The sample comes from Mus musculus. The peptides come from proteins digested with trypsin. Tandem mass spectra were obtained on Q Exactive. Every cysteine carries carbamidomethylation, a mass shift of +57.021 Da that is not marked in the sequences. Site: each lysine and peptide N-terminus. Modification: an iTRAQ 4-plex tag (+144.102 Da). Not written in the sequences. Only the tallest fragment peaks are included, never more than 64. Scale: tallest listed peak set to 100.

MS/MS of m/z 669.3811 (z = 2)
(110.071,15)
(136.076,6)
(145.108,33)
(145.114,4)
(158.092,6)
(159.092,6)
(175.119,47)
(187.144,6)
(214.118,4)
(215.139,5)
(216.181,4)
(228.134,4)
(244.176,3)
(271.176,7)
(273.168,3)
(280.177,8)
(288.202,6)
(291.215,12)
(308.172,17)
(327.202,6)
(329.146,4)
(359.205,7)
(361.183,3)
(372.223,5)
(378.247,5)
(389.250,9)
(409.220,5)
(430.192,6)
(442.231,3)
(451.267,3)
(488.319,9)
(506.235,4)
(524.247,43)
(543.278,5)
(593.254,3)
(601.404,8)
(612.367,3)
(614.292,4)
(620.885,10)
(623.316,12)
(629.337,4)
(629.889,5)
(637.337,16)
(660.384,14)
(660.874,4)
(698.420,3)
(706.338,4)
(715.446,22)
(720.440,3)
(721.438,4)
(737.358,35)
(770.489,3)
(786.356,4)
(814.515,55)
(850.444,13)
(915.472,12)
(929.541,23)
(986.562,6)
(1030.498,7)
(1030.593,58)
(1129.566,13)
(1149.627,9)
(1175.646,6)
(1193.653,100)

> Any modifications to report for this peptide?
No.

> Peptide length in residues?
Residues: 10.

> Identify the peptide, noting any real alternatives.
* YTDVNIVTIR [0.99]

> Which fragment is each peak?
175.119 y1+
288.202 y2+
389.250 y3+
488.319 y4+
601.404 y5+
715.446 y6+
814.515 y7+
929.541 y8+
1030.593 y9+
308.172 b1+
409.220 b2+
524.247 b3+
623.316 b4+
737.358 b5+
850.444 b6+
158.092 y1-NH3+
271.176 y2-NH3+
372.223 y3-NH3+
698.420 y6-NH3+
506.235 b3-H2O+
280.177 a1+
660.874 parent-NH3++
187.144 internal TI-CO
214.118 internal VN
215.139 internal TI
228.134 internal NI
327.202 internal VNI
329.146 internal DVN
430.192 internal TDVN
442.231 internal DVNI
136.076 Imm-Y
145.108 whole tag

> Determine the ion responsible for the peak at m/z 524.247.
m/z 524.247 is due to b3+, that is, the first 3 residues (YTD), charge 1+.

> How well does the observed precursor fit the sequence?
The calculated m/z is 669.3809, so the error is +0.3 ppm.

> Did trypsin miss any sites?
Zero.

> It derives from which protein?
Isocitrate dehydrogenase [NAD] subunit alpha, mitochondrial (Idh3a, Q9D6R2), residues 137 to 146.